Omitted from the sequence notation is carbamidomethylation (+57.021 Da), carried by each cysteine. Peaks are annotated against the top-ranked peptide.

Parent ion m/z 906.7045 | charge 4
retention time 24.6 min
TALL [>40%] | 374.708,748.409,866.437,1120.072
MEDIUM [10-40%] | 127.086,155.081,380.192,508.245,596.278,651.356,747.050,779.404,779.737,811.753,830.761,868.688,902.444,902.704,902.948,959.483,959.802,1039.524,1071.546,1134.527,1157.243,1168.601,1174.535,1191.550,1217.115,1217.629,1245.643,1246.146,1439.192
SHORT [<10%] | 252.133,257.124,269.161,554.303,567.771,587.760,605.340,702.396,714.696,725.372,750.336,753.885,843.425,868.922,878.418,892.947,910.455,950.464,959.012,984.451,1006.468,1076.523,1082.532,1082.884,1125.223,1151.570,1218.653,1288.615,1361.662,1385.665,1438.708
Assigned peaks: {"554.30": "y5", "651.36": "y6 +P", "748.41": "y7 +P", "374.71": "y7++", "725.37": "y14++", "753.89": "y15++ +G", "866.44": "y17++ +PQ", "1071.55": "y21++", "714.70": "y21+++", "1120.07": "y22++ +P", "747.05": "y22+++", "1168.60": "y23++ +P", "779.40": "y23+++", "1217.12": "y24++ +P", "811.75": "y24+++", "1245.64": "y25++ +G", "830.76": "y25+++", "1039.52": "y31+++", "1157.24": "y34+++ +PQQ", "155.08": "b2 +GP", "252.13": "b3 +P", "380.19": "b4 +Q", "508.25": "b5 +Q", "878.42": "b9", "1006.47": "b10 +Q", "1134.53": "b11 +Q", "1191.55": "b12 +G", "1288.62": "b13 +P", "1385.67": "b14 +P", "1438.71": "b29++", "1174.54": "b12-NH3", "1361.66": "b28-NH3++", "127.09": "a2", "902.44": "precursor-NH3++++", "257.12": "int. QQ", "596.28": "int. PQQGGQ", "605.34": "int. PPPQGK", "779.74": "y23+++ iso1", "1246.15": "y25++ iso1"}
Likeliest peptide: GPPQQGGQQQQGPPPPQGKPQGPPQQGGHPPPPQGR - firm, 98%
Precursor mass error: -0.0 ppm; Share of listed intensity explained: 76%; Taxon: Homo sapiens; Measured neutral mass: 3622.789 Da; Order not fixed by the main ion series: G1-P2, G6-Q9, P16-K19, P20-Q21, P23-H29, P32-R36

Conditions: The sample under study is from Homo sapiens. Precursor fragmentation: HCD.